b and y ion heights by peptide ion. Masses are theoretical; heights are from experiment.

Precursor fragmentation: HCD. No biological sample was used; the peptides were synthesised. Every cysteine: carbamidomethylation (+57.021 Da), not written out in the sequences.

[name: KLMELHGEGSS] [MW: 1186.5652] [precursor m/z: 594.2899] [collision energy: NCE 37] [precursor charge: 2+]
m/z intensité attribution
106.050 21 y1
193.082 18 y2
242.186 17 b2
250.103 6 y3
373.227 6 b3
376.710 21 b6++
405.221 15 b7++
408.180 4 y8++
436.167 9 y5
469.742 13 b8++
498.253 12 b9++
502.269 5 b4
541.769 7 b10++
573.226 100 y6
615.353 23 b5
686.310 30 y7
752.412 21 b6
809.434 7 b7
815.353 17 y8
946.393 68 y9
995.498 9 b9
1059.478 39 y10

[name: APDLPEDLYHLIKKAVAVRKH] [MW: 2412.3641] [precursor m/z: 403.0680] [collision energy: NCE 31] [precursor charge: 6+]
m/z intensité attribution
156.077 61 y1
169.097 14 b2
284.124 100 b3
303.531 4 y8+++
305.693 7 y5++
346.229 12 y9+++
355.227 8 y6++
383.924 3 y10+++
390.746 16 y7++
397.208 43 b4
421.619 14 y11+++
440.273 8 y3
454.793 24 y8++
467.305 42 y12+++
494.261 12 b5
518.841 20 y9++
521.660 35 y13+++
539.341 17 y4
559.354 5 y14+++
575.383 16 y10++
597.697 5 y15+++
610.378 50 y5
631.925 30 y11++
673.062 2 y17+++
700.454 9 y12++
709.447 28 y6
780.484 35 y7
908.579 12 y8
1036.674 4 y9

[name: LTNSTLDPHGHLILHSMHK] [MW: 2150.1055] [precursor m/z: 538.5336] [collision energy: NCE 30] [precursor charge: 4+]
m/z intensité attribution
147.113 23 y1
215.139 29 b2
284.172 6 y2
469.587 70 y12+++
502.244 19 y4
545.624 8 y14+++
579.307 8 y15+++
586.821 20 y10++
608.318 17 y16+++
639.303 13 y5
646.332 8 y17+++
655.351 34 y11++
703.877 100 y12++
752.387 8 y6
761.391 17 y13++
817.933 37 y14++
865.471 6 y7
868.457 33 y15++
868.958 9 b16++
911.973 25 y16++

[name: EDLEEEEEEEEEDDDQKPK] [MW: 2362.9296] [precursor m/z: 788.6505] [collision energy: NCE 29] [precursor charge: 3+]
m/z intensité attribution
147.113 29 y1
244.166 100 y2
245.077 82 b2
500.319 43 y4
681.289 24 y11++
730.373 22 y6
745.810 28 y12++
810.331 69 y13++
845.400 56 y7
874.853 73 y14++
939.374 87 y15++
974.443 43 y8
1003.895 77 y16++
1060.437 45 y17++
1103.485 47 y9
1232.528 31 y10

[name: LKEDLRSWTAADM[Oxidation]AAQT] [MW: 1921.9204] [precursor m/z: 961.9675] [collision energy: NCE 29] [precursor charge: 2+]
m/z intensité attribution
242.186 21 b2
248.124 40 y2
319.161 9 y3
371.229 10 b3
390.198 5 y4
486.256 24 b4
537.234 6 y5
565.304 4 b9++
599.340 4 b5
600.822 8 b10++
636.341 10 b11++
693.854 65 b12++
755.441 16 b6
767.372 73 b13++
802.891 100 b14++
838.409 88 b15++
842.473 12 b7
895.383 6 y9
902.438 65 b16++
1028.552 29 b8
1129.600 24 b9
1200.637 44 b10
1271.674 56 b11
1324.595 7 y12
1386.701 69 b12
1437.679 14 y13
1533.737 12 b13
1604.774 16 b14
1675.811 36 b15
1681.749 9 y15

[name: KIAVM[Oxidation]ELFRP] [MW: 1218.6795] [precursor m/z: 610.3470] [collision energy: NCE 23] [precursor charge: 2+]
m/z intensité attribution
116.071 100 y1
242.186 64 b2
272.172 25 y2
313.223 17 b3
412.292 32 b4
419.240 34 y3
546.299 22 y9++
552.815 31 b9++
808.402 29 y6
907.471 26 y7
978.508 69 y8

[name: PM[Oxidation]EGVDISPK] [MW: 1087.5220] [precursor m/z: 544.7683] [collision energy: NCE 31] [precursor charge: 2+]
m/z intensité attribution
147.113 24 y1
244.166 100 y2
245.095 48 b2
331.198 31 y3
374.138 20 b3
444.282 49 y4
496.242 20 y9++
530.228 7 b5
559.309 10 y5
645.255 39 b6
658.377 4 y6
715.398 26 y7
758.339 7 b7
844.441 61 y8
991.477 33 y9

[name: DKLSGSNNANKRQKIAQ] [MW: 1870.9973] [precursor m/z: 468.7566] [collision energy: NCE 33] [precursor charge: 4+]
m/z intensité attribution
147.076 100 y1
218.114 47 y2
222.626 2 b4++
244.129 74 b2
251.137 3 b5++
294.653 2 b6++
331.198 5 y3
351.674 2 b7++
352.881 5 y9+++
357.213 53 b3
372.230 6 y6++
390.895 9 y10+++
408.696 5 b8++
428.909 14 y11+++
436.277 7 y7++
444.245 18 b4
457.920 20 y12+++
459.293 3 y4
476.927 31 y13+++
493.299 51 y8++
501.267 38 b5
505.938 67 y14+++
528.817 95 y9++
543.632 30 y15+++
575.983 7 b16+++
585.839 86 y10++
586.331 53 y16+++
588.299 21 b6
642.860 46 y11++
686.376 29 y12++
702.342 11 b7
714.887 58 y13++
743.452 4 y6
758.403 71 y14++
816.385 3 b8
871.547 1 y7
985.590 2 y8

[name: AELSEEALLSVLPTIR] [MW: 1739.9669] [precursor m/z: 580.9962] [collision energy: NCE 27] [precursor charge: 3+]
m/z intensité attribution
175.119 3 y1
201.087 24 b2
243.655 16 y4++
300.197 11 y5++
314.171 5 b3
389.251 2 y3
401.203 2 b4
486.303 100 y4
530.246 7 b5
599.388 47 y5
659.288 3 b6
698.456 22 y6
730.325 18 b7
770.951 3 y14++
785.488 53 y7
843.409 27 b8
898.572 17 y8
956.494 8 b9
1011.656 3 y9
1043.526 5 b10

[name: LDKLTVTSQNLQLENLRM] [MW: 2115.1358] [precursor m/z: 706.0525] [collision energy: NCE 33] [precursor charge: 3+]
m/z intensité attribution
150.058 10 y1
229.118 14 b2
306.159 8 y2
386.234 9 b7++
419.243 7 y3
470.297 10 b4
533.286 31 y4
550.801 12 b10++
571.345 16 b5
607.343 15 b11++
662.329 72 y5
670.413 19 b6
771.461 14 b7
775.413 100 y6
903.472 85 y7
986.552 8 b9
1016.556 26 y8
1100.595 19 b10